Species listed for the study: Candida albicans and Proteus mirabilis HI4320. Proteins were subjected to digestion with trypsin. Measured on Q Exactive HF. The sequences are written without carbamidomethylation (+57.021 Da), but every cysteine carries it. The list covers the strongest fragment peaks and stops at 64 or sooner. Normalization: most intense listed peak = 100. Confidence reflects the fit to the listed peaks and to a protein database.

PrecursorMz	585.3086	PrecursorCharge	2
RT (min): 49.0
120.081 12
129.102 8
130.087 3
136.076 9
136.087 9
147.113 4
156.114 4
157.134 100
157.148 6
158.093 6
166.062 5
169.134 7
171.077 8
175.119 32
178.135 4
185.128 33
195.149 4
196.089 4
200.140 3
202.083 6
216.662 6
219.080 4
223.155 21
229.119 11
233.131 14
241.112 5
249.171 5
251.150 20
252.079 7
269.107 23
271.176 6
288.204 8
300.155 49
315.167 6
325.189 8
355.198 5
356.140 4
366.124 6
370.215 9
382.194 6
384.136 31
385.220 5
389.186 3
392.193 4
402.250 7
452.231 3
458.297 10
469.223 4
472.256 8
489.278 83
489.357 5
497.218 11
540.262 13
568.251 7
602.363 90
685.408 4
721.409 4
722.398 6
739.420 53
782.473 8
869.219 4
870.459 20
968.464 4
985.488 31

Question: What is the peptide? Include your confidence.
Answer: {"AIDMHISNLR": "99%"}

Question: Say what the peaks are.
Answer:
157.134 → a2
158.093 → y1-NH3
175.119 → y1
185.128 → b2
202.083 → int SN
223.155 → int HI-CO
229.119 → int ID
241.112 → int MH-CO
251.150 → int HI
269.107 → int MH
271.176 → y2-NH3
288.204 → y2
300.155 → b3
315.167 → int ISN
370.215 → y6^2+
382.194 → int MHI
384.136 → int DMH
385.220 → y3-NH3
402.250 → y3
469.223 → int MHIS
472.256 → y4-NH3
489.278 → y4
497.218 → int IDMH
540.262 → a5
568.251 → b5
602.363 → y5
721.409 → y6-H2O
722.398 → y6-NH3
739.420 → y6
870.459 → y7
968.464 → y8-NH3
985.488 → y8

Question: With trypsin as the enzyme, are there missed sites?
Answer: Missed sites: 0.

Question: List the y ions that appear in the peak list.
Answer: y1, y2, y3, y4, y5, y6, y7 and y8.

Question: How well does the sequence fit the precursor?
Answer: With a calculated m/z of 585.3084, the error comes to +0.3 ppm.

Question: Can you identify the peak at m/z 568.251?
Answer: m/z: 568.251 | Ion: b5 | Description: the first 5 residues (AIDMH), charge 1+